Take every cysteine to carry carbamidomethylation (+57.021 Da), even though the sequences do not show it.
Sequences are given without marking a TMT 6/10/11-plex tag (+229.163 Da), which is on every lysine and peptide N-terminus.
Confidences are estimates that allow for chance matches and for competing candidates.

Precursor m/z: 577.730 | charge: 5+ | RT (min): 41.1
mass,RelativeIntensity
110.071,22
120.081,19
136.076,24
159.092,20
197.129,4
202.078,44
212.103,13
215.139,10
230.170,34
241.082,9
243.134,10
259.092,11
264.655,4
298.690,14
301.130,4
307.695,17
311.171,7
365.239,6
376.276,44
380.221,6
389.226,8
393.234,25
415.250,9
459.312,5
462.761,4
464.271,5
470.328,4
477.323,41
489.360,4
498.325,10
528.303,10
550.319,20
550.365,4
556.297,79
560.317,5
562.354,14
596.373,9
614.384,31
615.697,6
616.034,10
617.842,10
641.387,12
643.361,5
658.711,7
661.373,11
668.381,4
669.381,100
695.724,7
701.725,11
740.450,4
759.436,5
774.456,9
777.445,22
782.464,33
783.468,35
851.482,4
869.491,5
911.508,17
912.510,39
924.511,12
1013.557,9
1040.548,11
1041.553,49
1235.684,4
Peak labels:
y1 +K	376.276
y2 +T	477.323
y3 +H	614.384
y3^2+	307.695
y4 +Y	777.445
y4^2+	389.226
y5 +F	924.511
y5^2+	462.761
y8^2+ +PNV	617.842
y12^3+	615.697
y13^3+ +E	658.711
y14^3+ +E	701.725
b1 +Y	393.234
b2 +Y	556.297
b3 +L	669.381
b4 +L	782.464
b5 +E	911.508
b6 +E	1040.548
y2-18	459.312
y3-18	596.373
y3-18^2+	298.690
y4-18	759.436
y4-18^2+	380.221
y7-18^2+	560.317
a1	365.239
a2	528.303
a3	641.387
internal PN	212.103
internal LE-28	215.139
internal EE-18	241.082
internal LE	243.134
internal EE	259.092
internal YH	301.130
internal PNV	311.171
internal GT(-h2o)K	498.325
imm. H	110.071
imm. F	120.081
imm. Y	136.076
cleaved tag	230.170
y12^3+ 13C	616.034
Putative peptide: YYLLEEIGT(-h2o)KPNVFYHTK
How sure: 85%
PTMs: dehydration on T9 | Calculated monoisotopic mass: 2883.6143 Da | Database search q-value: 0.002 | Observed mass: 2883.614 Da

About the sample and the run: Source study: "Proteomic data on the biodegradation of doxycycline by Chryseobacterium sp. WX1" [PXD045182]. Organism(s): Chryseobacterium sp. P567. Experimental condition: strain: WX1; material: cells; time: 24 h; medium: doxycycline degradation medium. Digestion was done with trypsin. Precursors were fragmented using HCD; instrument: Orbitrap Exploris 480.